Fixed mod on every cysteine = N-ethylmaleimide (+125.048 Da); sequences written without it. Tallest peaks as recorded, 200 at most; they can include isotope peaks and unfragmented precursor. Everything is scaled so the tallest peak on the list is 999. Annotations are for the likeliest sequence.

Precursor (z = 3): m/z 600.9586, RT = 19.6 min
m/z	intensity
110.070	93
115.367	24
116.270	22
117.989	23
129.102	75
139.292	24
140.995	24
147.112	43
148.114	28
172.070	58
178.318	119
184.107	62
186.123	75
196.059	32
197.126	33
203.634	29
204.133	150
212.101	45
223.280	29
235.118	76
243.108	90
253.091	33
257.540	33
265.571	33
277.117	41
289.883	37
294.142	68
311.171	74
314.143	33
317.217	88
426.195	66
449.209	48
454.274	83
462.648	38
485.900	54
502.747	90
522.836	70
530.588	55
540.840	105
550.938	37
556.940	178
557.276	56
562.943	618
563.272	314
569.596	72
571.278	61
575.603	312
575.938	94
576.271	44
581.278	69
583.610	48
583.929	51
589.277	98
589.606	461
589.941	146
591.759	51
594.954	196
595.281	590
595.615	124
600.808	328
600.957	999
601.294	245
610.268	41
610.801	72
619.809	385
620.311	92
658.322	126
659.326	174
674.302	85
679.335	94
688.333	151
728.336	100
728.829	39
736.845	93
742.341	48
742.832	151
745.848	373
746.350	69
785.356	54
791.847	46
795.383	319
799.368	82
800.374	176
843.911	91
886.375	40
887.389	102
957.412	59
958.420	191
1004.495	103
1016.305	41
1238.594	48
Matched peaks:
y(1): 147.112
y(2): 204.133
y(3): 317.217
y(4): 454.274
y(10): 1004.495
y(10)++: 502.747
y(11)++: 571.278
y(12): 1238.594
y(12)++: 619.809
y(13)++: 688.333
y(14)++: 745.848
y(15)++: 795.383
y(15)+++: 530.588
y(16)++: 843.911
y(16)+++: 562.943
b(2): 212.101
b(3): 311.171
b(4): 426.195
b(12)++: 610.268
b(13)++: 674.302
b(14)++: 742.832
b(15)++: 799.368
y(1)-H2O: 129.102
y(2)-H2O: 186.123
y(14)-H2O++: 736.845
b(3)-NH3: 294.142
a(2): 184.107
p-H2O+++: 594.954
p-NH3+++: 595.281
p+++: 600.957
int. GN: 172.070
int. PV: 197.126
int. HP: 235.118
int. DH: 253.091
int. PVDH: 449.209
immonium H: 110.070
y(16)+++ isotope: 563.272
p-NH3+++ isotope: 595.615
p+++ isotope: 601.294
y(12)++ isotope: 620.311
y(14)++ isotope: 746.350
Proposed peptide: NPVDHPHGGGNHQHIGK (0.99)
Modifications: none
Molecular formula: C76H113N29O23
Calculated monoisotopic mass: 1799.8564 Da
Mass error: -1.4 ppm
Explained intensity: 60%
Bond coverage: 12 of 16
Precursor neutral mass: 1799.854 Da
Specificity: one end was not made by the enzyme
Order taken from the database: G8-H12

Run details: The study covers Yarrowia lipolytica and Rhodotorula toruloides. The sample: strain: IFO0880; material: cells; method: label-free data-dependent acquisition, Orbitrap Fusion Lumos. Protein digestion was performed with trypsin. Fragmentation by HCD.